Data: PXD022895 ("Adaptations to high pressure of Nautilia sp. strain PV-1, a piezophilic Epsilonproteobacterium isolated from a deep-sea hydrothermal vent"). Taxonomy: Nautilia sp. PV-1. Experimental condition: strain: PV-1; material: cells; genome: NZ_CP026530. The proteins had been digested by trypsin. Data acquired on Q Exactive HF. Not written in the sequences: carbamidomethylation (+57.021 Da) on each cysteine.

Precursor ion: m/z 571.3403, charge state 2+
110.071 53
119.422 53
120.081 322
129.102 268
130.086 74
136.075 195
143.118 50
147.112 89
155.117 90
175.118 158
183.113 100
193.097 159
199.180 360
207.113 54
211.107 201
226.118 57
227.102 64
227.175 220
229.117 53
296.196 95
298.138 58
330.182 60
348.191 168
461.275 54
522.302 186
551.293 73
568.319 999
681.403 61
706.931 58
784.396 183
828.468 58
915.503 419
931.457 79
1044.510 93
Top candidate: LLSFLPPAQR
Assignment confidence: near certain
Elemental formula: C54H88N14O13 | Calculated monoisotopic mass: 1140.6655 Da | Mass error: +0.5 ppm | Bond coverage: 5 of 9 | Protein match: Motility protein A-flagellar motor component (NAMH_1162, B9LAA0) | Protein positions: 241-250 | Residues whose order the peaks leave open: P6-Q9
What each peak is:
110.071 53 ?
119.422 53 ?
120.081 322 imm F
129.102 268 ?
130.086 74 ?
136.075 195 ?
143.118 50 ?
147.112 89 ?
155.117 90 ?
175.118 158 y1
183.113 100 ?
193.097 159 ?
199.180 360 a2
207.113 54 ?
211.107 201 ?
226.118 57 ?
227.102 64 ?
227.175 220 b2
229.117 53 ?
296.196 95 b3-H2O
298.138 58 ?
330.182 60 internal LSF-H2O
348.191 168 internal LSF
461.275 54 b4
522.302 186 ?
551.293 73 y5-NH3
568.319 999 y5
681.403 61 y6
706.931 58 ?
784.396 183 ?
828.468 58 y7
915.503 419 y8
931.457 79 ?
1044.510 93 ?